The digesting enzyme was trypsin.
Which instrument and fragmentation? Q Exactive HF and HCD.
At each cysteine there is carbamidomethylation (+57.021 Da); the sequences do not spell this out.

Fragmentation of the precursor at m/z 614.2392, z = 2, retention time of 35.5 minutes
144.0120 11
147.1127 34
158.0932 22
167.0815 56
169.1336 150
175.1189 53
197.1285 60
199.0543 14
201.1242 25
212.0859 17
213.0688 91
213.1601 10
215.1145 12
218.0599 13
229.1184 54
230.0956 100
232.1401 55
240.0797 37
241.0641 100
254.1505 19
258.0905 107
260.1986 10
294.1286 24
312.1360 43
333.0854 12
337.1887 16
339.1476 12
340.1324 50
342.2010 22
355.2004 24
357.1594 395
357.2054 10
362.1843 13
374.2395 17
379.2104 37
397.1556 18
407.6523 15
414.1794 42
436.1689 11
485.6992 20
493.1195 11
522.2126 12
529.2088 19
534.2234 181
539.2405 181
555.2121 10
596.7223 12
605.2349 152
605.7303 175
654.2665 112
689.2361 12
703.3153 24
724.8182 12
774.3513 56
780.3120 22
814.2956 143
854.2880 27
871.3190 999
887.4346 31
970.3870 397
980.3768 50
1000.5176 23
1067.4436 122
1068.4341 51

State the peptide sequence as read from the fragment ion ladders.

Precursor neutral mass is 1226.464 Da (m/z 614.2392, charge state 2+).

y fragments, read from the C-terminus, starting with one water and one proton (19.018):
y1 175.1189: +156.1011 = R
y2 232.1401: +57.0212 = G
y3 379.2104: +147.0703 = F
y4 539.2405: +160.0301 = C(+57.02)
y5 654.2665: +115.0260 = D
y6 814.2956: +160.0291 = C(+57.02)
y7 871.3190: +57.0234 = G
y8 970.3870: +99.0680 = V
y9 1067.4436: +97.0566 = P
Delta (MH+ - last y): 160.03 = C(+57.02)

Series: b; read from: N-terminus; start: a proton (1.007):
b2 258.0905: +257.0832 = a gap that could be C(+57.02) + P, or E + Q
b3 357.1594: +99.0689 = V
b4 414.1794: +57.0200 = G
b6 689.2361: +275.0567 = a gap that could be C(+57.02) + D

Record: peptide CPVGCDCFGR, matched; mass 1226.463 Da, calculated.

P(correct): 99%
Assigned peaks: {"175.1189": "y_1", "232.1401": "y_2", "379.2104": "y_3", "539.2405": "y_4", "654.2665": "y_5", "814.2956": "y_6", "407.6523": "y_6++", "871.3190": "y_7", "970.3870": "y_8", "485.6992": "y_8++", "1067.4436": "y_9", "534.2234": "y_9++", "258.0905": "b_2", "357.1594": "b_3", "414.1794": "b_4", "689.2361": "b_6", "158.0932": "y_1-NH3", "215.1145": "y_2-NH3", "362.1843": "y_3-NH3", "522.2126": "y_4-NH3", "854.2880": "y_7-NH3", "240.0797": "b_2-H2O", "339.1476": "b_3-H2O", "230.0956": "a_2", "605.2349": "p-H2O++", "605.7303": "p-NH3++", "169.1336": "int PV-CO", "197.1285": "int PV", "218.0599": "int GC", "254.1505": "int PVG", "333.0854": "int GCD", "493.1195": "int GCDC", "529.2088": "int PVGCD"}